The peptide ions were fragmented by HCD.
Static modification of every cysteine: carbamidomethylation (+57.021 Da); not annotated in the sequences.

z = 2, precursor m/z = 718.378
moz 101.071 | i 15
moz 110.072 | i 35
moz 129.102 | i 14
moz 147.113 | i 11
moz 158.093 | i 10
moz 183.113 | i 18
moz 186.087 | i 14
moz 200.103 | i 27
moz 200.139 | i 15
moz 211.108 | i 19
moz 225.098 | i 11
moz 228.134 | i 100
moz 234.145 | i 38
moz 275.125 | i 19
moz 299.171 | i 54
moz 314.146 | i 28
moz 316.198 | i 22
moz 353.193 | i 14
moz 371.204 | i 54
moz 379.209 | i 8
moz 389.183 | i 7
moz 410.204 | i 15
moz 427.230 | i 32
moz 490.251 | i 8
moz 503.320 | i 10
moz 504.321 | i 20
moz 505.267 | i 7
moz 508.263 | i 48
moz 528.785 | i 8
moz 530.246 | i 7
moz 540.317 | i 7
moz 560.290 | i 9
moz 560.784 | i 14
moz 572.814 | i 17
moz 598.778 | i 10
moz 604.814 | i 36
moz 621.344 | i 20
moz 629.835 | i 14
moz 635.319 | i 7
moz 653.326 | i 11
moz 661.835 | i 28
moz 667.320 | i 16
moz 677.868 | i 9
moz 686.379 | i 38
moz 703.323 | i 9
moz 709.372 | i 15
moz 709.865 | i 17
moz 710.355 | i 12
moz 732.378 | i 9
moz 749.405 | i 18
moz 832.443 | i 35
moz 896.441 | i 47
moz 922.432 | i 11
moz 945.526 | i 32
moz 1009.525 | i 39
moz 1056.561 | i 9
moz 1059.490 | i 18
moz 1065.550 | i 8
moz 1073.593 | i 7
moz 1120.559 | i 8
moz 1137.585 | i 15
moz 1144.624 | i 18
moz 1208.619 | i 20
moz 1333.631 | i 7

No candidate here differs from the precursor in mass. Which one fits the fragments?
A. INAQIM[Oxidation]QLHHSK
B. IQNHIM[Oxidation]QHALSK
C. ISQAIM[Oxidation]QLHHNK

The answer is A. Match counts for b and y ions: 18 for A, 3 for B and 2 for C.

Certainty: very strong
Explained peaks:
147.113  y1
234.145  y2
371.204  y3
508.263  y4
621.344  y5
749.405  y6
896.441  y7
1009.525  y8
505.267  y8++
1137.585  y9
1208.619  y10
604.814  y10++
661.835  y11++
228.134  b2
299.171  b3
427.230  b4
540.317  b5
1065.550  b9
129.102  y1-H2O
353.193  y3-H2O
490.251  y4-H2O
732.378  y6-NH3
832.443  y7-CH4SO
945.526  y8-CH4SO
1120.559  y9-NH3
560.290  y9-H2O++
560.784  y9-NH3++
1144.624  y10-CH4SO
572.814  y10-CH4SO++
629.835  y11-CH4SO++
653.326  y11-NH3++
211.108  b2-NH3
410.204  b4-NH3
200.139  a2
686.379  parent-CH4SO++
709.372  parent-H2O++
709.865  parent-NH3++
158.093  int(NA-CO)
186.087  int(NA)
200.103  int(AQ)
225.098  int(HS)
275.125  int(HH)
314.146  int(NAQ)
379.209  int(QLH)
389.183  int(QIM[Oxidation])
101.071  imm Q
110.072  imm H